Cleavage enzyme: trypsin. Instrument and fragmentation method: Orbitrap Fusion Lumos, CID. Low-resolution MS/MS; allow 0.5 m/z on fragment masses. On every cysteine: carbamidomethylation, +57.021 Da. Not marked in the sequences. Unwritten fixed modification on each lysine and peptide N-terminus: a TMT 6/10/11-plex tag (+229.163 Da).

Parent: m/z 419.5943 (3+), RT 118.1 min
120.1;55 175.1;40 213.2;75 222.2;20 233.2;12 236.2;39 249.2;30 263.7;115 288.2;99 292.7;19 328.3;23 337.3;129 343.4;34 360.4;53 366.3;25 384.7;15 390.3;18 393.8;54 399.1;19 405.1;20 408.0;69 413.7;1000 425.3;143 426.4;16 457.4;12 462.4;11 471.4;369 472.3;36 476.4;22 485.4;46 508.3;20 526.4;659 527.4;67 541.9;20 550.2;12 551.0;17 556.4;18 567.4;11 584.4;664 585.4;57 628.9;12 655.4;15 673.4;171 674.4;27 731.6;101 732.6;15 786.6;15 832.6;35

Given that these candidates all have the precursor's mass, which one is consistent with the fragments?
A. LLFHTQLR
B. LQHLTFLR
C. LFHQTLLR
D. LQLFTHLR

LQLFTHLR, option D. b and y ions that find a matching peak: 6 for A, 9 for B, 7 for C and 18 for D.

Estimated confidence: 99%
Fragment ions:
imm F 120.1
y1 175.1
y3++ 213.2
y4++ 263.7
y2 288.2
y5-H2O++ 328.3
y5++ 337.3
b1 343.4
b4++ 366.3
y6++ 393.8
precursor-H2O+++ 413.7
y3 425.3
y3 M+1 426.4
b2 471.4
b2 M+1 472.3
b6-H2O++ 476.4
b6++ 485.4
y4 526.4
y4 M+1 527.4
b7++ 541.9
b3 584.4
b3 M+1 585.4
y5 673.4
y5 M+1 674.4
b4 731.6
b4 M+1 732.6
b5 832.6